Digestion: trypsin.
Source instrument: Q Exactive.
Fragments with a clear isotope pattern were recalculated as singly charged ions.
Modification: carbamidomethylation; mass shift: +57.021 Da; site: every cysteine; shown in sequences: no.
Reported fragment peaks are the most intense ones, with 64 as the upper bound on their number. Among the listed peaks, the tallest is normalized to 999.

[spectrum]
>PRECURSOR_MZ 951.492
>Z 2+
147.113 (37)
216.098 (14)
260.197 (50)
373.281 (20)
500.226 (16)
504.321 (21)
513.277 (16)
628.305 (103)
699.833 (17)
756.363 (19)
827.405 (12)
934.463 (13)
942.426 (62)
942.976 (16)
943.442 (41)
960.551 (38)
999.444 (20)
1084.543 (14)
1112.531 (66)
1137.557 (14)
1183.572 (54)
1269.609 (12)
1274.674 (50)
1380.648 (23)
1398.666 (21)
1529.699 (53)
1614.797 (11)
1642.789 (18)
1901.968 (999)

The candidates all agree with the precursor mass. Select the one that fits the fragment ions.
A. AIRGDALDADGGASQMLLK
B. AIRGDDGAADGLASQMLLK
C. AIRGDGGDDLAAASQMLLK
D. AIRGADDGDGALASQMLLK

B
A count of matched b and y ions gives 11 for A, 19 for B, 11 for C and 13 for D.

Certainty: 0.99
What each peak is:
- y1, 147.113
- y2, 260.197
- y3, 373.281
- b11^2, 500.226
- y4, 504.321
- b5, 513.277
- b6, 628.305
- b15^2, 699.833
- b8, 756.363
- b9, 827.405
- b10, 942.426
- precursor-17^2, 942.976
- y9, 960.551
- b11, 999.444
- a12, 1084.543
- b12, 1112.531
- b13, 1183.572
- y13, 1274.674
- b15-18, 1380.648
- b15, 1398.666
- b16, 1529.699
- a17, 1614.797
- b17, 1642.789
- precursor, 1901.968